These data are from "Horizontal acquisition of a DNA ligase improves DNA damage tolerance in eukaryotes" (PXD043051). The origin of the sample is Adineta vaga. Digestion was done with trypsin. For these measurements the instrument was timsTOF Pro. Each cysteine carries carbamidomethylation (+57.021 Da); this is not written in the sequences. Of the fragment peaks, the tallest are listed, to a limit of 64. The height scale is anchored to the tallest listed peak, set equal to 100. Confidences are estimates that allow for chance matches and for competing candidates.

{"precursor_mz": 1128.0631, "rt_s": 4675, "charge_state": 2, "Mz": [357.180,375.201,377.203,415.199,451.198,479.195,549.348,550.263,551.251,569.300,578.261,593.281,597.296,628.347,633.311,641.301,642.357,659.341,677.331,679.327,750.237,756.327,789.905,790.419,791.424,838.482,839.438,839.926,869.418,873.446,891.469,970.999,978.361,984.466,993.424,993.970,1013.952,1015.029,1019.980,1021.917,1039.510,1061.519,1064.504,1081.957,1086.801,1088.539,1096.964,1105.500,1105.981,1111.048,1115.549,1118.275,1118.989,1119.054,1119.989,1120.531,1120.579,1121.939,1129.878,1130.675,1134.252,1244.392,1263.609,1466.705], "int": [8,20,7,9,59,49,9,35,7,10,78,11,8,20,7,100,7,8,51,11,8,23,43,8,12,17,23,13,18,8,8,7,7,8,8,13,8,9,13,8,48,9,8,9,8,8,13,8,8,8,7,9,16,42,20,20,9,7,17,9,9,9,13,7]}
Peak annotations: y3+ +EAR at 375.201; y5+ +HE at 641.301; y6+ +D at 756.327; y7+ +L at 869.418; y9+ +GI at 1039.510; y11+ +SH at 1263.609; y14++ +LTT at 789.905; y15++ +V at 839.438; b4+ at 479.195; b5+ +V at 578.261; b6+ +V at 677.331; b7+ +L at 790.419; b8+ +T at 891.469; b8-H2O+ at 873.446; b10-H2O+ at 1061.519; a4+ at 451.198; p-H2O++ at 1119.054
Proposed sequence: [Gln->pyro-Glu]-QFGYVVLTTSHGILDHEEAR, probability 99%
Formula: C101H151N27O32 | Precursor mass error: +4.3 ppm | Matched intensity: 55% | Residues whose order the peaks leave open: Q1-Y4, S10-H11, G12-I13, H16-E17, E18-R20